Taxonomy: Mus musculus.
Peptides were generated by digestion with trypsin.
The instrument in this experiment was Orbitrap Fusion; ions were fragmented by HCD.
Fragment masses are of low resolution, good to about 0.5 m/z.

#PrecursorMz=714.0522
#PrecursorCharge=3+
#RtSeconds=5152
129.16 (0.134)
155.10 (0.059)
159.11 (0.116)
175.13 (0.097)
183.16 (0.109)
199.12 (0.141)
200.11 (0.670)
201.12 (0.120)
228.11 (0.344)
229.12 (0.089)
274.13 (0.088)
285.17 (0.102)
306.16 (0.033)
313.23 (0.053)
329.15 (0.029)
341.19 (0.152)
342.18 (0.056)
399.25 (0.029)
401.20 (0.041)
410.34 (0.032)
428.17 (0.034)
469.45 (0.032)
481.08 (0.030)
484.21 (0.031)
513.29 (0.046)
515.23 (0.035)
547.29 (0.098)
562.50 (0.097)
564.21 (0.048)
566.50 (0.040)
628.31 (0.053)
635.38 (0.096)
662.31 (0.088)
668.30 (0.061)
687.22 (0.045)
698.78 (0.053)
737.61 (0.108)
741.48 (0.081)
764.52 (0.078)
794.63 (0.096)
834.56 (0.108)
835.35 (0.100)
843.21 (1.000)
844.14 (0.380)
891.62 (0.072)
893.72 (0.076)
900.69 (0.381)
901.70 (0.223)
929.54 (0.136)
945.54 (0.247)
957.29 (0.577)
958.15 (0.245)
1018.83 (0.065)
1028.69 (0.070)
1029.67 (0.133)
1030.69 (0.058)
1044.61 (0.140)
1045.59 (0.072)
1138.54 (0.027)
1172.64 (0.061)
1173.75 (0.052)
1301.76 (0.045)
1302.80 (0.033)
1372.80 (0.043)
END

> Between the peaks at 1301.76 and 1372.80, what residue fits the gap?
With a residue mass of 71.04, alanine (A) matches the gap of 71.04.

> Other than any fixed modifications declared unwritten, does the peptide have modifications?
None.

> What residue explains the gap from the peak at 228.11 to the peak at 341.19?
Gap 113.08: leucine or isoleucine (L/I), residue mass 113.08.

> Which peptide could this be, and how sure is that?
NLIDPNTAEKVGLLDLMQR (high, 99%)

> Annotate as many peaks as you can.
y1	175.13
a2	200.11
b2	228.11
y4++	274.13
y2-H2O	285.17
a3	313.23
b3	341.19
y4	547.29
y15+++	562.50
y5	662.31
y13++	737.61
y14++	794.63
y15++	843.21
y16-H2O++	891.62
y16++	900.69
y8	945.54
y17++	957.29
y9	1044.61
y9 isotope	1045.59
y10	1172.64
y10 isotope	1173.75
y11	1301.76
y11 isotope	1302.80
y12	1372.80

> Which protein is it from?
Microtubule-actin cross-linking factor 1, isoforms 1/2/3/4 (Macf1, Q9QXZ0), residues 1703 to 1721.

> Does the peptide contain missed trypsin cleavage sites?
n = 1; after K10.

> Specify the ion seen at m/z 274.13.
The peak at m/z 274.13 comes from y4++, that is, the last 4 residues (LMQR), charge 2+.

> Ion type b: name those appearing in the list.
b2 and b3.